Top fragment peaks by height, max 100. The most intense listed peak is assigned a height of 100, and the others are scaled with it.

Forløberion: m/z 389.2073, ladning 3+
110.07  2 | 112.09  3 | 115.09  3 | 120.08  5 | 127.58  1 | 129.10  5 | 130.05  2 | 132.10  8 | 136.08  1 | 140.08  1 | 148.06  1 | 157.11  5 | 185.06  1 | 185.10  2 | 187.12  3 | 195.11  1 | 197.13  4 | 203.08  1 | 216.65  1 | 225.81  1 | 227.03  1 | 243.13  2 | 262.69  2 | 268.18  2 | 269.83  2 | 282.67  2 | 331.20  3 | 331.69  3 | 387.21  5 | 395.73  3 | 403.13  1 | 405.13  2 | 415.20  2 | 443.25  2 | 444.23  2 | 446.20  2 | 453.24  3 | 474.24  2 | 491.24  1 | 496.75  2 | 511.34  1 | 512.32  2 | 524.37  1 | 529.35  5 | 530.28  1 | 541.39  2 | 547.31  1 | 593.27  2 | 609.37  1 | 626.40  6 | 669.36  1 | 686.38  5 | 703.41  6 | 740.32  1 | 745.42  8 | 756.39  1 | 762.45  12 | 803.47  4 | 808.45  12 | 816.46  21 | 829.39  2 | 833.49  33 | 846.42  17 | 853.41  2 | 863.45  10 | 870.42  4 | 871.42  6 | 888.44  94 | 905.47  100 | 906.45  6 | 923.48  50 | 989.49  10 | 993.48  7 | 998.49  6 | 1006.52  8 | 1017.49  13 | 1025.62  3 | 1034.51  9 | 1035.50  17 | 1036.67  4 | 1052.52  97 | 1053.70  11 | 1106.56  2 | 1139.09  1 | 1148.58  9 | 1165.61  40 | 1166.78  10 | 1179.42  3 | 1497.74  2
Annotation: {"y1 +L": 132.10, "y7": 853.41, "b2 2+ +RR": 157.11, "b4 +FS": 547.31, "b5 +R": 703.41, "b6 2+ +S": 395.73, "b7 +D": 905.47, "b7 2+": 453.24, "b8 +E": 1034.51, "y2-H2O": 243.13, "b3-NH3": 443.25, "b4-NH3": 530.28, "b5-NH3": 686.38, "b6-NH3 2+": 387.21, "b7-NH3": 888.44, "b7-H2O 2+": 444.23, "b8-NH3": 1017.49, "a8": 1006.52, "p": 1165.61, "int(SRSD)": 446.20, "immonium R-NH3": 112.09, "immonium F": 120.08}
Proposed sequence: RRFSRSDEL (high, 99%)
Calculated monoisotopic mass: 1164.6000 Da
Bond coverage: 6 of 8
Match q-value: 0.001
Order not shown by the fragments: F3-S4

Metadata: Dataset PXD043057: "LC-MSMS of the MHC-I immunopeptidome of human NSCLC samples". In terms of species, the sample is from Homo sapiens. Sample conditions: material: lung tumor tissue; clinical group: non-small cell lung carcinoma; extract: MHC class I immunoprecipitation (W6/32), eluted peptides. Enzyme: none (no digestion step). Run on orbitrap.